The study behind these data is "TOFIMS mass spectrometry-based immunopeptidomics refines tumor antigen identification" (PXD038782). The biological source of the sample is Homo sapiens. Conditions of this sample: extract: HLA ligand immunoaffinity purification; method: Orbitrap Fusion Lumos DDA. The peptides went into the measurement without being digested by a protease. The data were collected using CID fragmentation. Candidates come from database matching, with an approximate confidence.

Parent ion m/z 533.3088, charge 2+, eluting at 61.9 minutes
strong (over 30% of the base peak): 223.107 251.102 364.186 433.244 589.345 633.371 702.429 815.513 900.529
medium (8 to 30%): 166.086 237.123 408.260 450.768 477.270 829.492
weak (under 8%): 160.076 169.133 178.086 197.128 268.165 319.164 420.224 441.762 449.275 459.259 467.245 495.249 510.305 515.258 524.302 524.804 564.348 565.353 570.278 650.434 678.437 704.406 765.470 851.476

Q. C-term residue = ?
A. Phenylalanine, written F.

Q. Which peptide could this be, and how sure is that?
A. SYILRPVAF [99%]

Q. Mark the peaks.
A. 166.086 = y1 +F | 237.123 = y2 +A | 433.244 = y4 +PV | 589.345 = y5 +R | 702.429 = y6 +L | 815.513 = y7 +I | 408.260 = y7²⁺ | 251.102 = b2 +SY | 364.186 = b3 +I | 477.270 = b4 +L | 633.371 = b5 +R | 829.492 = b7 +PV | 900.529 = b8 +A | 450.768 = b8²⁺ | 459.259 = b4-H2O | 441.762 = b8-H2O²⁺ | 223.107 = a2 | 449.275 = a4 | 524.302 = parent-H2O²⁺ | 169.133 = int. PV-CO | 197.128 = int. PV | 268.165 = int. PVA | 524.804 = parent-H2O²⁺ M+1

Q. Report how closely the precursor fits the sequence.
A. Calc. m/z 533.3082, error +1.1 ppm.

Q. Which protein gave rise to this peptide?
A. Sodium/nucleoside cotransporter 1 (SLC28A1, O00337), residues 465 to 473.

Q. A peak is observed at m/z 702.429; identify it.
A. The peak at m/z 702.429 is assigned to y6, which represents the last 6 residues (LRPVAF), charge 1+.